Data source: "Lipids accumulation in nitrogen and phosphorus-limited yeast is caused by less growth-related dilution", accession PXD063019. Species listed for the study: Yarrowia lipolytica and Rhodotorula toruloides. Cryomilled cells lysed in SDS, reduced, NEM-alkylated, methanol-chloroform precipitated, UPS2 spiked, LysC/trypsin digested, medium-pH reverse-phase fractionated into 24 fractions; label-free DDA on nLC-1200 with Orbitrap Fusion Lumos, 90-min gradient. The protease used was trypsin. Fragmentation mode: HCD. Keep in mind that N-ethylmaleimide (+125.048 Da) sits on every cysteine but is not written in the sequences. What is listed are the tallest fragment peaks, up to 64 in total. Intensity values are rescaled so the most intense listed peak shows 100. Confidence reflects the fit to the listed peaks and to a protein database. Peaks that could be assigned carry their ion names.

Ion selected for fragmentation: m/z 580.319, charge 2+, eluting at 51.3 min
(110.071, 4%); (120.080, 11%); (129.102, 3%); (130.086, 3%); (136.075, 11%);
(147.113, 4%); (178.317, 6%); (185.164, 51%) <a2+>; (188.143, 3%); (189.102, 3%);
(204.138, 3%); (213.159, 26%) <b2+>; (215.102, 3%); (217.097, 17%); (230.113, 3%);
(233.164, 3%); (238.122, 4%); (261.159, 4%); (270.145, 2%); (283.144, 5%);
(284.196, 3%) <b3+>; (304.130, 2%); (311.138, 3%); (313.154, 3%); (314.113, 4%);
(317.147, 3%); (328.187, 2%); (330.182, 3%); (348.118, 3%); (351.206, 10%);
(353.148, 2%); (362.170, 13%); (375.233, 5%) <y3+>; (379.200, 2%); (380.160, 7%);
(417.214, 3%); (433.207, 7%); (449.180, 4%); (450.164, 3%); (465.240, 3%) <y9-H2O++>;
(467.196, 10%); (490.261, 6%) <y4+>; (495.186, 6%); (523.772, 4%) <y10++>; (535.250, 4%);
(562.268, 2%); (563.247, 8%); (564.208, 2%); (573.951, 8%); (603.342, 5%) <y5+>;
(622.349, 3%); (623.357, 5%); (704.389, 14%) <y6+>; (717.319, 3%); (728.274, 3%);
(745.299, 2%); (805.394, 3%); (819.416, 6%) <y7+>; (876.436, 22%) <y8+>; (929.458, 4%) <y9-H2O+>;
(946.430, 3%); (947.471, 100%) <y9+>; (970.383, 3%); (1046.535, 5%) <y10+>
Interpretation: LVAGDTLDLSR - 99%
Modifications: none
Monoisotopic mass: 1158.6245 Da
Explained intensity: 52%
Bonds covered: 8 of 10
Precursor neutral mass: 1158.623 Da
Order taken from the database: L9-R11